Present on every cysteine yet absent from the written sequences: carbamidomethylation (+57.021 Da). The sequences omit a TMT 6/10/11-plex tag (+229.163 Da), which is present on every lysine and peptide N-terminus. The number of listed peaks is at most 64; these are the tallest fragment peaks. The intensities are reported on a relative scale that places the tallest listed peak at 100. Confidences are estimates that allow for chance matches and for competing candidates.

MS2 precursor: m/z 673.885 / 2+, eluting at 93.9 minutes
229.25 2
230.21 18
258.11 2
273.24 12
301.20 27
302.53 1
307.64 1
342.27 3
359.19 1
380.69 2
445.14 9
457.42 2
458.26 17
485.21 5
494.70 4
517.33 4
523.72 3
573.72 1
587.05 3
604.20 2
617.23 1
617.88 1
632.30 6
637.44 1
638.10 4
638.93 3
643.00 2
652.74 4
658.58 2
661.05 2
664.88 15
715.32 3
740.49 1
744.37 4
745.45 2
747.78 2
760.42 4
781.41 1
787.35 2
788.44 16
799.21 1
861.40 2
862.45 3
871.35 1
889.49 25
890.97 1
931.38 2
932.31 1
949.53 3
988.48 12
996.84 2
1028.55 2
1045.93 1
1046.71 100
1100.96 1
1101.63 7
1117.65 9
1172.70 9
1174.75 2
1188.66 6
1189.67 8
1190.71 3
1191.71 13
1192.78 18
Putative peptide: APSFQEVLAR [secure]
Mods: only the fixed ones | Theoretical neutral mass: 1345.7557 Da | Matched intensity: 61% | Cleavages seen: 9 of 9 | Neutral mass: 1345.755 Da
Fragment ions:
y3 359.19
y4 458.26
y6 715.32
y7 862.45
y8 949.53
y9 1046.71
y9++ 523.72
b1 301.20
b3 485.21
b4 632.30
b5 760.42
b6 889.49
b7 988.48
b8 1101.63
b9 1172.70
y2-NH3 229.25
y3-NH3 342.27
y9-H2O 1028.55
a1 273.24
precursor-H2O++ 664.88

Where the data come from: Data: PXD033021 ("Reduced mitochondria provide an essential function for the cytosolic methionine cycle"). Sample origin: Paratrimastix pyriformis. Sample conditions: material: cells; tmt channels: differential centrifugation subcellular fractions (LOPIT). The proteins had been digested by trypsin. The mass spectrometer used was Orbitrap Fusion, with CID as the fragmentation method. Fragment masses are of low resolution, good to about 0.5 m/z.